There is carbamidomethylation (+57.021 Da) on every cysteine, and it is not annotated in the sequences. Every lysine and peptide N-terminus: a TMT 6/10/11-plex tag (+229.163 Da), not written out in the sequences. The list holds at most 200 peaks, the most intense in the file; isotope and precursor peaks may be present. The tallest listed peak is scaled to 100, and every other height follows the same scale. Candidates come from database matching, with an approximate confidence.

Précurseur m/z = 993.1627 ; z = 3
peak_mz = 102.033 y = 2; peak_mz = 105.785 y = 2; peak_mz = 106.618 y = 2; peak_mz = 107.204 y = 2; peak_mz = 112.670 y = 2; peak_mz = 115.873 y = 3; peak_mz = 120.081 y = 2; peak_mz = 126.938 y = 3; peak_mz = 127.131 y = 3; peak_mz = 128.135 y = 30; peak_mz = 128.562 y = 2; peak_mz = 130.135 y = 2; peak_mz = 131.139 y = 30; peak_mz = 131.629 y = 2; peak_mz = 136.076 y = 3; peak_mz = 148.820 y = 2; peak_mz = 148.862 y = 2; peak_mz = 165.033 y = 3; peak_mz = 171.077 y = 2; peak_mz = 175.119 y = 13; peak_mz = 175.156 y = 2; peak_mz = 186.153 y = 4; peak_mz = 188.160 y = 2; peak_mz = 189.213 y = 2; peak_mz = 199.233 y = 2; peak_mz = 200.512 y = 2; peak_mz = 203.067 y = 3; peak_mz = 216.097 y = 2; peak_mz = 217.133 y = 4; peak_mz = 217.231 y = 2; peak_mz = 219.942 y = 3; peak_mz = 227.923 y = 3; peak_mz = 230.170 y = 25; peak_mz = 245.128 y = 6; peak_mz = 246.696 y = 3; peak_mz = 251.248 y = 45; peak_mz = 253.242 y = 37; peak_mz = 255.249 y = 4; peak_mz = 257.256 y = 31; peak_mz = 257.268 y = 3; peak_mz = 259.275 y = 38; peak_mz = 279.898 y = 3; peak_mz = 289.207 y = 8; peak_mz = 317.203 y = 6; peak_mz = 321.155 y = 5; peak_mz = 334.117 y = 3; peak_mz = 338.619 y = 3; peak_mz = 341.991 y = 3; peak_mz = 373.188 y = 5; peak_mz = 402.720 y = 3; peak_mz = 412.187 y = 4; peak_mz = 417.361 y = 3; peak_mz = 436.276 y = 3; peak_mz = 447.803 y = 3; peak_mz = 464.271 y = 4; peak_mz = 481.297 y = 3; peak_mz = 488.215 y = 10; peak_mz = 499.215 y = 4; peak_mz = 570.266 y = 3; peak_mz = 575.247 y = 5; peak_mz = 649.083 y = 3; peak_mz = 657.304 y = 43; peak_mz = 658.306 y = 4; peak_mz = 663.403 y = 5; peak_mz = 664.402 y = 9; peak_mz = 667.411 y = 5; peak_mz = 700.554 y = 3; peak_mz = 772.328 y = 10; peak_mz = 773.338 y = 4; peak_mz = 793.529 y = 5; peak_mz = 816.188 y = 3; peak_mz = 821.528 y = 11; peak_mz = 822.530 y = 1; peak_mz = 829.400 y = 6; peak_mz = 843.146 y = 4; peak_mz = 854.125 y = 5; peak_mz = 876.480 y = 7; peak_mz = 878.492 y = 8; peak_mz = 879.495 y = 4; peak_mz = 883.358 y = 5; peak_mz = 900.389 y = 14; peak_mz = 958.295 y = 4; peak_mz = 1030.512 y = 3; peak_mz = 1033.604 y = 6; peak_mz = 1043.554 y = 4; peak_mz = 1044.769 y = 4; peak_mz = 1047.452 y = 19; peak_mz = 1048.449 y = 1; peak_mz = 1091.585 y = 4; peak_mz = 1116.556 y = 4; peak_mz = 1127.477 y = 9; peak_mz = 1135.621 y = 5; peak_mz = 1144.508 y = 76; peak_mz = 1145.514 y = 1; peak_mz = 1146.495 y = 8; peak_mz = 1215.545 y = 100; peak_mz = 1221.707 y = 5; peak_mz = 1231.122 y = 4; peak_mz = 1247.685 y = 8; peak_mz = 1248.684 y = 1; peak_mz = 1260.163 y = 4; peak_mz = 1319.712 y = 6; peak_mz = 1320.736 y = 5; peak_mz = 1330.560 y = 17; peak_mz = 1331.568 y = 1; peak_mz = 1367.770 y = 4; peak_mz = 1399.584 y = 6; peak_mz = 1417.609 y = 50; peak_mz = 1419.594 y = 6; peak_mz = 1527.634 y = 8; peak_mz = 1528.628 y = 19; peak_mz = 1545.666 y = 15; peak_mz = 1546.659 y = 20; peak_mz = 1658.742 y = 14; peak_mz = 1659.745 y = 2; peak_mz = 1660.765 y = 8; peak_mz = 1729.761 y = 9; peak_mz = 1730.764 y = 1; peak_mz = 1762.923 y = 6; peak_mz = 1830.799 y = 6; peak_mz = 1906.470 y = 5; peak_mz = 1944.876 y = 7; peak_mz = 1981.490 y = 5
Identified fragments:
120.081  imm F
127.131  reporter ion
128.135  reporter ion
130.135  reporter ion
131.139  reporter ion
136.076  imm Y
175.119  y1
203.067  SD internal
216.097  NT internal
217.133  PF-CO internal
230.170  tag ion
245.128  PF internal
289.207  a1
317.203  b1
321.155  y2-NH3
373.188  PFQ internal
436.276  a2
464.271  b2
488.215  PFQD internal
499.215  PDNTA internal
570.266  y4
575.247  PFQDS internal
657.304  y5
658.306  y5 iso1
772.328  y6
773.338  y6 iso1
793.529  a3
821.528  b3
822.530  b3 iso1
883.358  y7-NH3
900.389  y7
1033.604  b5
1047.452  y8
1048.449  y8 iso1
1127.477  y9-NH3
1144.508  y9
1145.514  y9 iso1
1215.545  y10
1319.712  b8
1330.560  y11
1331.568  y11 iso1
1399.584  y12-H2O
1417.609  y12
1527.634  y13-H2O
1528.628  y13-NH3
1545.666  y13
1546.659  y13 iso1
1658.742  y14
1659.745  y14 iso1
1729.761  y15
1730.764  y15 iso1
1762.923  b12
1830.799  y16
1944.876  y17
Peptide: SFKPDNTALQSDAPFQDSTMYR [99%]
Molecular formula: C125[13C]8H203N31[15N]2O42S
Calculated mass: 2976.4693 Da
Explained intensity: 63%
Backbone bonds with an ion: 18 of 21
Protein: Uncharacterized protein (MGAL_10B021404, A0A8B6H4Z9)
Measured neutral mass: 2976.466 Da

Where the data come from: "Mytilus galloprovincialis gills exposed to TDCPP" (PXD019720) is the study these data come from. The sample was prepared from Mytilus galloprovincialis. Experimental condition: run type: fraction series; material: gills; mixed conditions: control, solvent control (acetone) and TDCPP 10 µg/L at 7 and 28 days; extract: high pH reversed-phase peptide fraction; fraction: fraction 5. Protease: trypsin. MS used: LTQ Orbitrap Elite.